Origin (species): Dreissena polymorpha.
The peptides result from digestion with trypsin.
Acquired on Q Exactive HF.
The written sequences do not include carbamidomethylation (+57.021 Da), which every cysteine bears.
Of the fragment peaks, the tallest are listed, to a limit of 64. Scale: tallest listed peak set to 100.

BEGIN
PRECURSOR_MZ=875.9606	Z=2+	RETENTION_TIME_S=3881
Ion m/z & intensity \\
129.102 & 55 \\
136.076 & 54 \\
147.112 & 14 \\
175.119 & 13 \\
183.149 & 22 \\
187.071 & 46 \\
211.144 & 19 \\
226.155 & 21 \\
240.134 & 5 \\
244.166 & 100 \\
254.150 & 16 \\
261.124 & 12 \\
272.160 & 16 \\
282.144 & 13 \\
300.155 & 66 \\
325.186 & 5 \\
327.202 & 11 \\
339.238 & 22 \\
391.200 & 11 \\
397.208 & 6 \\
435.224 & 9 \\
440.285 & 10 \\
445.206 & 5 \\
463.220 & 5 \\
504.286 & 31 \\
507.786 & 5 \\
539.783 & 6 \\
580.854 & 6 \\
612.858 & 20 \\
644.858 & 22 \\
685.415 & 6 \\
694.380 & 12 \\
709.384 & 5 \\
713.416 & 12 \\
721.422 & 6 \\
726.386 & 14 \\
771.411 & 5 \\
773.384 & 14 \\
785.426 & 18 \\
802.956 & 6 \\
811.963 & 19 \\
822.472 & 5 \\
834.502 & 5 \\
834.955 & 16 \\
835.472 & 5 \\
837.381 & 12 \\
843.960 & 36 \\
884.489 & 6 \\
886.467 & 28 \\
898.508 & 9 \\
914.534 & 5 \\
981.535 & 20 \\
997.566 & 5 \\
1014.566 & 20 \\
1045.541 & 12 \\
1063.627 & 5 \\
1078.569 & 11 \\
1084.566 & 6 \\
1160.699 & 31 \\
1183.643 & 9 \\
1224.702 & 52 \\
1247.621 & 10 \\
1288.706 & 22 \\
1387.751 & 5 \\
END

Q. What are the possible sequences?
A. EGIYPIKIM[Oxidation]ADLM[Oxidation]PK, probability 99%

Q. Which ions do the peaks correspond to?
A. 129.102 y1-H2O; 136.076 immonium Y; 147.112 y1; 183.149 int. PI-CO; 187.071 b2; 211.144 int. PI; 226.155 y2-H2O; 244.166 y2; 261.124 int. YP; 272.160 a3; 282.144 b3-H2O; 300.155 b3; 327.202 y3-CH4SO; 339.238 int. PIK; 391.200 y3; 435.224 a4; 440.285 y4-CH4SO; 445.206 b4-H2O; 463.220 b4; 504.286 y4; 507.786 y9-CH4SO 2+; 539.783 y9 2+; 612.858 y11-CH4SO 2+; 644.858 y11 2+; 726.386 y12 2+; 773.384 y7-CH4SO; 837.381 y7; 843.960 p-CH4SO 2+; 886.467 y8-CH4SO; 914.534 b8; 997.566 b9-CH4SO; 1014.566 y9-CH4SO; 1078.569 y9; 1183.643 b11-CH4SO; 1224.702 y11-CH4SO; 1247.621 b11; 1288.706 y11